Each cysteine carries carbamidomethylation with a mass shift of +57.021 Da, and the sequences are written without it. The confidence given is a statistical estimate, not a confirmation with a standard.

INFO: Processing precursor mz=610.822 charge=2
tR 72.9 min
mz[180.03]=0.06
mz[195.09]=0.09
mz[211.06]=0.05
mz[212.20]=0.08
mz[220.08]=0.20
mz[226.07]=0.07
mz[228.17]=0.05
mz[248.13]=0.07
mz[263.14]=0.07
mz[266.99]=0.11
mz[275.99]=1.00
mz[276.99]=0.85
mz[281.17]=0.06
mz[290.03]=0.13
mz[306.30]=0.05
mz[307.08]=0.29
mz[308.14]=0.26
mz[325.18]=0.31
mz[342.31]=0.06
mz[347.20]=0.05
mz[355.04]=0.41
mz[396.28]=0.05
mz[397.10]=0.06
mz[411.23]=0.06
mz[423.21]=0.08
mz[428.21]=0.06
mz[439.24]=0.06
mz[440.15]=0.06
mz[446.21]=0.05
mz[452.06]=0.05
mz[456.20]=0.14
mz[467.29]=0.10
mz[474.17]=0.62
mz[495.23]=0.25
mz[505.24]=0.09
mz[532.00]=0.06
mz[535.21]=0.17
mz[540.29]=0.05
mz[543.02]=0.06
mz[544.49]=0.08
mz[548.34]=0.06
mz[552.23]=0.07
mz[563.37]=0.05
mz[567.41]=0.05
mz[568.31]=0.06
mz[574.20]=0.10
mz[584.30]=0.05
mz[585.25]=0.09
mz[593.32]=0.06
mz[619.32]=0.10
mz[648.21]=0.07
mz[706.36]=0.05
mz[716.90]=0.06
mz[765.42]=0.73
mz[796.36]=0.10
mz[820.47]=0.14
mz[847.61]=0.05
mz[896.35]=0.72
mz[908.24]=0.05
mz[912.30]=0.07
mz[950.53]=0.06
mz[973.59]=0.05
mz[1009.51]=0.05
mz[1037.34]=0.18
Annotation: 195.09 = b2-NH3+ | 212.20 = b2+ | 307.08 = b3-H2O+ | 325.18 = b3+ | 428.21 = a4+ | 439.24 = b4-NH3+ | 456.20 = b4+ | 474.17 = y4+ | 505.24 = y8++ | 584.30 = y5-H2O+ | 585.25 = y5-NH3+ | 619.32 = b5+ | 765.42 = y6+ | 896.35 = y7+ | 1009.51 = y8+
Rank 1: NPLMYKPAMR
Match probability: 99%
Other candidates: n/a
Modifications: none
Molecular formula: C54H89N15O13S2
Monoisotopic mass: 1219.6206 Da
Backbone bonds with an ion: 5 of 9
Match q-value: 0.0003
Neutral mass: 1219.629 Da
Stretches of unproven order: N1-P2, P7-R10

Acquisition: The sample was prepared from Leishmania donovani. Protease used: trypsin. MS instrument: LTQ Orbitrap Velos. Expect fragment mass errors of up to 0.5 m/z.